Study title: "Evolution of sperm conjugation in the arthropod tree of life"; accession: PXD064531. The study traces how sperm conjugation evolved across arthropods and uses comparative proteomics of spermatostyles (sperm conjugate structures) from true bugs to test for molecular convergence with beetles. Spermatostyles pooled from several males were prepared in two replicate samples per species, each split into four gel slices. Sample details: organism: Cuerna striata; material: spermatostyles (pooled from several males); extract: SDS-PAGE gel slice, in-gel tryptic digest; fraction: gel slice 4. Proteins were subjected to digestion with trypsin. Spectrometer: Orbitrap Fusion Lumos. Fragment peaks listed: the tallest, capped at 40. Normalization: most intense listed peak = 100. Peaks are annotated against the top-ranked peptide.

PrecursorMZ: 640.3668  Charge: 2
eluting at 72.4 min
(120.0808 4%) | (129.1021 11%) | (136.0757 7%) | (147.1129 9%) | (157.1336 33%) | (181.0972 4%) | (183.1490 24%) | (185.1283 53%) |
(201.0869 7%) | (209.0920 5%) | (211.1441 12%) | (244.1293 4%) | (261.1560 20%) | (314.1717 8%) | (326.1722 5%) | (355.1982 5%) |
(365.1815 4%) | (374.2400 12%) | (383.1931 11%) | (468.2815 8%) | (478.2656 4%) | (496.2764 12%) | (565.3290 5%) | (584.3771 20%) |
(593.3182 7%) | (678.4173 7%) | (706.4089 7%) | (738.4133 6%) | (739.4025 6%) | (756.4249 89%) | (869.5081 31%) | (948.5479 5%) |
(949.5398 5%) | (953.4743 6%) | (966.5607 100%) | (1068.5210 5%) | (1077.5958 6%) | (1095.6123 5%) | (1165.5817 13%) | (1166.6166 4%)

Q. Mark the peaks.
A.
- 129.1021: y1-18
- 147.1129: y1
- 157.1336: a2
- 183.1490: internal PL-28
- 185.1283: b2
- 201.0869: internal AE
- 211.1441: internal PL
- 244.1293: y2-17
- 261.1560: y2
- 314.1717: b3
- 326.1722: internal PLN(deam)
- 374.2400: y3
- 383.1931: internal PLN(deam)G
- 584.3771: y5
- 739.4025: y7-17
- 756.4249: y7
- 869.5081: y8
- 949.5398: y9-17
- 966.5607: y9
- 1077.5958: y10-18
- 1095.6123: y10

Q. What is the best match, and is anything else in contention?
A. LAEPLN(deam)GPLLNK [90%]